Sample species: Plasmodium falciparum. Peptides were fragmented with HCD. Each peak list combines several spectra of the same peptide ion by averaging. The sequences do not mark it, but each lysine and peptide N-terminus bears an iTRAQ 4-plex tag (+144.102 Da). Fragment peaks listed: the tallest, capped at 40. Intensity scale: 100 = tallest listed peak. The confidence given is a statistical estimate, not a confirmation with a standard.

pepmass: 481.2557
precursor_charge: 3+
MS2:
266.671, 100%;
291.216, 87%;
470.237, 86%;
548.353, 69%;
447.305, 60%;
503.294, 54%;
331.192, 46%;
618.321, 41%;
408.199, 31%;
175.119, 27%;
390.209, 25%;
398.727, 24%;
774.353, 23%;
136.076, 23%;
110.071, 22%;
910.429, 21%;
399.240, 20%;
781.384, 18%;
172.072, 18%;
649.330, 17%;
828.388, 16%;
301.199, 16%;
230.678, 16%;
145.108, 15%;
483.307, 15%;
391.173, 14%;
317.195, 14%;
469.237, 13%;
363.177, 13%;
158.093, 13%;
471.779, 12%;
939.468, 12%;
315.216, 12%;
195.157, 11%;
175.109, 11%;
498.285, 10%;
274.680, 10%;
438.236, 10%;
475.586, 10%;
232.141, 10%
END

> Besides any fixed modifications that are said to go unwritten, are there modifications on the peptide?
No.

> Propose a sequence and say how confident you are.
KDEYDIQSR
Reliability: 99%

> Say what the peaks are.
175.119 = y1, 390.209 = y3, 503.294 = y4, 618.321 = y5, 781.384 = y6, 910.429 = y7, 266.671 = b2^2, 331.192 = b3^2, 939.468 = b5, 470.237 = b5^2, 158.093 = y1-NH3, 475.586 = precursor-NH3^3, 136.076 = immonium Y, 145.108 = whole tag

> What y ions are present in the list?
y1, y3, y4, y5, y6 and y7.

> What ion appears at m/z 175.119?
The ion y1 accounts for m/z 175.119: the last residue (R), charge 1+.

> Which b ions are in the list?
b2, b3 and b5.